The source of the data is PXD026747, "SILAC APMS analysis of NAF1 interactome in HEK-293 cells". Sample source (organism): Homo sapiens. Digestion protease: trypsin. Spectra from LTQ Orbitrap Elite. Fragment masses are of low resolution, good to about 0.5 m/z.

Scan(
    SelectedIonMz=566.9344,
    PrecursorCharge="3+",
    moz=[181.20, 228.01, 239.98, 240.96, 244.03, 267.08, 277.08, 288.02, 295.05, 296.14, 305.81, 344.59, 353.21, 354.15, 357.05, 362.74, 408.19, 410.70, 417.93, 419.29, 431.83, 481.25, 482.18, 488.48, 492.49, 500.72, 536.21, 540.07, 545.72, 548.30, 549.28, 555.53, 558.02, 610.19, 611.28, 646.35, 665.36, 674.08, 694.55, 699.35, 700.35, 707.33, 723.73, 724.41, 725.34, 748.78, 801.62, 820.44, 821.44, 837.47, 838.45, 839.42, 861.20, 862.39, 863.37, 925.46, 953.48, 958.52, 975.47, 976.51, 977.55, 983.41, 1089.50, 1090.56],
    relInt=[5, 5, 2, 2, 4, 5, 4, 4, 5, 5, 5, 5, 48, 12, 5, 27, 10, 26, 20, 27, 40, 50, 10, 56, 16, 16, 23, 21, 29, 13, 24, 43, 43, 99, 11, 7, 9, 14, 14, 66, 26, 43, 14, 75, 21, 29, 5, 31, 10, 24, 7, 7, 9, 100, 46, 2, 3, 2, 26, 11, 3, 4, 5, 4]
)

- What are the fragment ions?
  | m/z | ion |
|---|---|
| 181.20 | y1 +R(+6) |
| 353.21 | y3 +GD |
| 481.25 | y4 +Q |
| 305.81 | y5^2+ +E |
| 724.41 | y6 +N |
| 362.74 | y6^2+ |
| 837.47 | y7 +L |
| 419.29 | y7^2+ |
| 500.72 | y8^2+ +Y |
| 646.35 | y10^2+ +QY |
| 295.05 | b2 +M(ox)F |
| 408.19 | b3 +L |
| 699.35 | b5 +QY |
| 862.39 | b6 +Y |
| 431.83 | b6^2+ |
| 975.47 | b7 +L |
| 488.48 | b7^2+ |
| 1089.50 | b8 +N |
| 545.72 | b8^2+ |
| 674.08 | b10^2+ +EQ |
| 277.08 | b2-18 |
| 958.52 | b7-17 |
| 267.08 | a2 |
| 410.70 | y7-17^2+ or y7-18^2+ |
| 536.21 | b4 or b8-18^2+ |
| 610.19 | y5 or b9^2+ |
| 354.15 | y3 isotope |
| 482.18 | y4 isotope |
| 700.35 | b5 isotope |
| 725.34 | y6 isotope |
| 838.45 | y7 isotope |
| 863.37 | b6 isotope |
| 976.51 | b7 isotope |
| 1090.56 | b8 isotope |

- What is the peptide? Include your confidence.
  1. M(ox)FLQYYLNEQGDR(+6)	99%